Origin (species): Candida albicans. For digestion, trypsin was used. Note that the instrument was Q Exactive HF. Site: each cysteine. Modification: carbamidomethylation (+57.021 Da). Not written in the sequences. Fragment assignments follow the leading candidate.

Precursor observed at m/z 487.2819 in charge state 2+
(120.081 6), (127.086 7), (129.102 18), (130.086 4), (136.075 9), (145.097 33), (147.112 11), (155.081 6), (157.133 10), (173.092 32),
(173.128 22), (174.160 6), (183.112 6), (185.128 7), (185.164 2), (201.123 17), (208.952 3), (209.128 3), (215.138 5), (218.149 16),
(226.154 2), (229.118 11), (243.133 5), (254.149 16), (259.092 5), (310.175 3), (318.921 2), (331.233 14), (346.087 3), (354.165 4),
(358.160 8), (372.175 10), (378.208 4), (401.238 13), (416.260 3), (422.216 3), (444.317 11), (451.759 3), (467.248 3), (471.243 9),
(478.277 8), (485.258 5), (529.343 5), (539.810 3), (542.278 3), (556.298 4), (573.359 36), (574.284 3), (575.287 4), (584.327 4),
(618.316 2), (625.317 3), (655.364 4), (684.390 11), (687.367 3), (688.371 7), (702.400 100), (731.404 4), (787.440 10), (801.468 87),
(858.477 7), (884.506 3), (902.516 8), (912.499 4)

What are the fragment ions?
702.400,y6
801.468,y7
573.359,y5
145.097,a2
173.092,b2
129.102,y1-H2O
201.123,y2-NH3
218.149,y2
254.149,b3-H2O
331.233,y3
401.238,y7++
229.118,internal-VE
147.112,y1
444.317,y4
684.390,y6-H2O
157.133,internal-LA-CO
372.175,internal-EEL
471.243,internal-VEEL
902.516,y8
478.277,p-H2O++
358.160,internal-VEE
185.128,internal-LA
155.081,b2-H2O
259.092,internal-EE
485.258,internal-EELL
215.138,internal-EL-CO
243.133,internal-EL
130.086,y1-NH3
354.165,internal-EEL-H2O
884.506,y8-H2O
451.759,y8++
625.317,b6-H2O

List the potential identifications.
1) ATVEELLAK, secure, 99%

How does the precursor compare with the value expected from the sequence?
Computed m/z 487.2819, giving +0.1 ppm error.

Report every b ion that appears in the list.
b2.